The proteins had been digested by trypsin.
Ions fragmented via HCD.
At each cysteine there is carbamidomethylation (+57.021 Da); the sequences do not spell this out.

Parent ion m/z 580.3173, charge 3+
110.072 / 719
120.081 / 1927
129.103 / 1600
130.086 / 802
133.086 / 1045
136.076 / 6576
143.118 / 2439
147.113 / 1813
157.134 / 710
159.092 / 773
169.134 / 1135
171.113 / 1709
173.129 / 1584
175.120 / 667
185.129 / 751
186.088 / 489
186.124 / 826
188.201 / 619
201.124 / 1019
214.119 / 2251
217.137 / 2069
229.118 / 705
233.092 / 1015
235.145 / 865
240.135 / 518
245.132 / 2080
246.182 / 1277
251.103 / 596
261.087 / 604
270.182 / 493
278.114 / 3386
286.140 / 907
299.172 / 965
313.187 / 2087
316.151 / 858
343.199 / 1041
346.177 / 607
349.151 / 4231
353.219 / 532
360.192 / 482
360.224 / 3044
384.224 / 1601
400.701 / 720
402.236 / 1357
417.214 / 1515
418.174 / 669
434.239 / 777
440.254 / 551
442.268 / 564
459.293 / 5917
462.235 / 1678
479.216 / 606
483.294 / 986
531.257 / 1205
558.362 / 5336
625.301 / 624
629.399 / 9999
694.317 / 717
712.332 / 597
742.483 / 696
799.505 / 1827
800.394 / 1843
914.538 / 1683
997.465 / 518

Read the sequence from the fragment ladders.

From precursor m/z 580.3173 and charge 3+, the neutral mass comes to 1737.930 Da.

y series, reading in from the C-terminus, initial value water plus a proton (19.018):
y1 147.113: +128.095 = K
y2 246.182: +99.069 = V
y3 360.224: +114.042 = N
y4 459.293: +99.069 = V
y5 558.362: +99.069 = V
y6 629.399: +71.037 = A
y7 742.483: +113.084 = L/I
y8 799.505: +57.022 = G
y9 914.538: +115.033 = D
Intact peptide (MH+) less the final y ion: 824.40 = a gap of unknown composition

The b-ion series, read from the N-terminus, with a start of 1.007 (one proton):
b2 278.114: +277.107 = perhaps N + Y (order unknown)
b3 349.151: +71.037 = A
b4 462.235: +113.084 = L/I
b5 625.301: +163.066 = Y
b6 712.332: +87.031 = S
b? 997.465: +285.133 = perhaps E + R, or V + W (order unknown)

Between the cleavages of b 712.332 and y 914.538, by the precursor mass: 113.07 = L/I

Putting the steps together: <gap 277.107>ALYSLDGLAVVNVK. This is not a full sequence. Mass does not tell L from I, so L stands for either.

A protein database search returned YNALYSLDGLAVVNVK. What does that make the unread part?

Gap 277.107 -> YN (277.106)
Peptide mass: 1737.930 Da (calculated).

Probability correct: 0.99
Annotation: 629.399 = y6, 136.076 = imm Y, 459.293 = y4, 558.362 = y5, 349.151 = b3, 278.114 = b2, 360.224 = y3, 143.118 = internal-GL-CO, 214.119 = internal-VN, 313.187 = internal-VVN, 799.505 = y8, 147.113 = y1, 171.113 = internal-GL, 914.538 = y9, 462.235 = b4, 384.224 = internal-AVVN, 129.103 = y1-H2O, 173.129 = internal-SL-CO, 246.182 = y2, 343.199 = y3-NH3, 201.124 = internal-SL, 233.092 = internal-YS-H2O, 299.172 = internal-NAL, 286.140 = internal-LDG, 316.151 = internal-SLD, 186.124 = internal-VN-CO, 130.086 = y1-NH3, 434.239 = a4, 185.129 = internal-AL, 694.317 = b6-H2O, 157.134 = internal-AL-CO, 229.118 = internal-LD, 742.483 = y7, 625.301 = b5, 479.216 = internal-YSLD, 261.087 = b2-NH3, 712.332 = b6, 251.103 = internal-YS, 442.268 = y4-NH3, 997.465 = b9, 270.182 = internal-AVV, 186.088 = internal-NA